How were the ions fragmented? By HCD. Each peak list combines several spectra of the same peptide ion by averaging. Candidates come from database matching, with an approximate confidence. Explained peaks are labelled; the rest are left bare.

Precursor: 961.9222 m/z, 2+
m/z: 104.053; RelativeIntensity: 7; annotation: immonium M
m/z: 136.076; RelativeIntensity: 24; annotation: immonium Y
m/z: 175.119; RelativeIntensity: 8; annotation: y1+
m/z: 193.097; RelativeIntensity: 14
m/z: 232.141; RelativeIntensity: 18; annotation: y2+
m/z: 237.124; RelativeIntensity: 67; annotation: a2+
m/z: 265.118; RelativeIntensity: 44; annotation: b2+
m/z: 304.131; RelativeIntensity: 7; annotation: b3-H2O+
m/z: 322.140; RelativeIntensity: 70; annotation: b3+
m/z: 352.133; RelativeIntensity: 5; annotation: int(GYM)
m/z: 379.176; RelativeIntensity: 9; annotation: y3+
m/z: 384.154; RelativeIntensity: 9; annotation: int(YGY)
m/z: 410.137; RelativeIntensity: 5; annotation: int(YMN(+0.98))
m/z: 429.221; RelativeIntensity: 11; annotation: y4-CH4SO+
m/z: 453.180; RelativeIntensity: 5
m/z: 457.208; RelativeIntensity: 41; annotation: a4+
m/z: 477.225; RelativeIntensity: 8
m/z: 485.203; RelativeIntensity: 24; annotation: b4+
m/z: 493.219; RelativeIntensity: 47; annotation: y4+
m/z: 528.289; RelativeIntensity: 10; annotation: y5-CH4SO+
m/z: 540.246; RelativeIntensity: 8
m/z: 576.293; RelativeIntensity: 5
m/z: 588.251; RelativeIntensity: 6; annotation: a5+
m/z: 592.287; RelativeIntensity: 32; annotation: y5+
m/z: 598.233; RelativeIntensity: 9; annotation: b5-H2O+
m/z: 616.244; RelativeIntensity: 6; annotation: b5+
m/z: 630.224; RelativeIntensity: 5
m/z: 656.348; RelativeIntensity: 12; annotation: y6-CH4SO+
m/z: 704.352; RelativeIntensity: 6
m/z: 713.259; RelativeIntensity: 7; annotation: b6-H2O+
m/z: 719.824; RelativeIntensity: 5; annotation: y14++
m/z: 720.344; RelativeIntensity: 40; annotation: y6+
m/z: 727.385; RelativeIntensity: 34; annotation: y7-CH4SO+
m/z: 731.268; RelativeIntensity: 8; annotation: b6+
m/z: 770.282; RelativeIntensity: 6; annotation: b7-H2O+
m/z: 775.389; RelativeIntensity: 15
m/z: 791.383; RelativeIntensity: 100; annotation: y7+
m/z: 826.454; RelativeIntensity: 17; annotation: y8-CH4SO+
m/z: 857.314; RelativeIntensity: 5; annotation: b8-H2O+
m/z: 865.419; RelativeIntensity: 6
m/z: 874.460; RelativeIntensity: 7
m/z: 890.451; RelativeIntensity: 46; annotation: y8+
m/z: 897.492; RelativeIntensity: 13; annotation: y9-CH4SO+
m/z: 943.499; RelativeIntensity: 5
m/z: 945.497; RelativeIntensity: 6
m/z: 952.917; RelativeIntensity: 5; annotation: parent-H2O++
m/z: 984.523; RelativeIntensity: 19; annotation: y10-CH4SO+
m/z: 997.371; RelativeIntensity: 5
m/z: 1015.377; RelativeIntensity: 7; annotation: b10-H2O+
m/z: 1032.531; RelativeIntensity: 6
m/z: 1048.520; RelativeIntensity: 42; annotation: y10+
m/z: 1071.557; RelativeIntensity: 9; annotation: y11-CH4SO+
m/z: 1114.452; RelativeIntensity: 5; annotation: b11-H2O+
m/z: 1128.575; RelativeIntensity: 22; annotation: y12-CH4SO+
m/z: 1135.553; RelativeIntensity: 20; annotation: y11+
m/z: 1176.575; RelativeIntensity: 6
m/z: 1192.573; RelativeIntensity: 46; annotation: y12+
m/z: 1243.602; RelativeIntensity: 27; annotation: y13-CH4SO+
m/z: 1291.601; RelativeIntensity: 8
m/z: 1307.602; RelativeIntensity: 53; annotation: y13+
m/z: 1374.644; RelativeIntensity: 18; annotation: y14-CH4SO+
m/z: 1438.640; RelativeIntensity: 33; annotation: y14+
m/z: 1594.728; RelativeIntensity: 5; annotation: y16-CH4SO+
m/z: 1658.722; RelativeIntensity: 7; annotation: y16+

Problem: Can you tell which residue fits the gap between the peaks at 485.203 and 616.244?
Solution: Observed difference: 131.041. Matching residue: methionine (M). Residue mass: 131.040.

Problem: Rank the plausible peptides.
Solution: TYGYMN(+0.98)GSSAVAQVNM(+15.99)GR
ID confidence: confident

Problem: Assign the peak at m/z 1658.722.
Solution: The peak at m/z 1658.722 is the ion y16+, which here means the last 16 residues (GYMNGSSAVAQVNMGR), charge 1+.

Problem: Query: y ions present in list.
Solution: y1, y2, y3, y4, y5, y6, y7, y8, y10, y11, y12, y13, y14 and y16.